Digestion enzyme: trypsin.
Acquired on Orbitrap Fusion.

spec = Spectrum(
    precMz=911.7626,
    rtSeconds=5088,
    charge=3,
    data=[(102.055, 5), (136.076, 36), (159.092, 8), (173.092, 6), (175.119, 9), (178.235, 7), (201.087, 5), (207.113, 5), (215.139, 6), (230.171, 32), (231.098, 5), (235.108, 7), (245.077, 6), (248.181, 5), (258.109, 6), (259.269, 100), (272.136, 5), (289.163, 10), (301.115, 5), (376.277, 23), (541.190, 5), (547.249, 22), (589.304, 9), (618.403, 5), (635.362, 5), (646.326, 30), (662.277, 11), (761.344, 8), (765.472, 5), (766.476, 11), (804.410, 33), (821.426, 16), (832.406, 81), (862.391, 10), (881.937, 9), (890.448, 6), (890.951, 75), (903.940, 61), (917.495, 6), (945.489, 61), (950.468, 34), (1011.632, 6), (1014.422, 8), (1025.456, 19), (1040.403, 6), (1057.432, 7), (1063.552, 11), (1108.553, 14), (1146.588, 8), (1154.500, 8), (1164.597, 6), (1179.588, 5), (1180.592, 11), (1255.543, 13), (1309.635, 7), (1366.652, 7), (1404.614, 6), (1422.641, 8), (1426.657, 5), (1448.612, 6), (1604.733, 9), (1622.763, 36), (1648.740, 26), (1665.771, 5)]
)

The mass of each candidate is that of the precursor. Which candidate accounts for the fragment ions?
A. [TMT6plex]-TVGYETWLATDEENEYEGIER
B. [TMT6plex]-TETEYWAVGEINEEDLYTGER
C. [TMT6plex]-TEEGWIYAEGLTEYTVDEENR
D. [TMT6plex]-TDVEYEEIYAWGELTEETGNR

Choose C, [TMT6plex]-TEEGWIYAEGLTEYTVDEENR.

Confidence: almost certain
Fragment annotation:
mz,ion
102.06,immonium E
136.08,immonium Y
159.09,immonium W
175.12,y1
230.17,tag ion
258.11,internal-AEG
272.14,y2-NH3
289.16,y2
547.25,y4
589.30,b3
646.33,b4
662.28,y5
761.34,y6
804.41,a5
832.41,b5
862.39,y7
917.50,a6
945.49,b6
1025.46,y8
1108.55,b7
1154.50,y9
1179.59,b8
1255.54,y10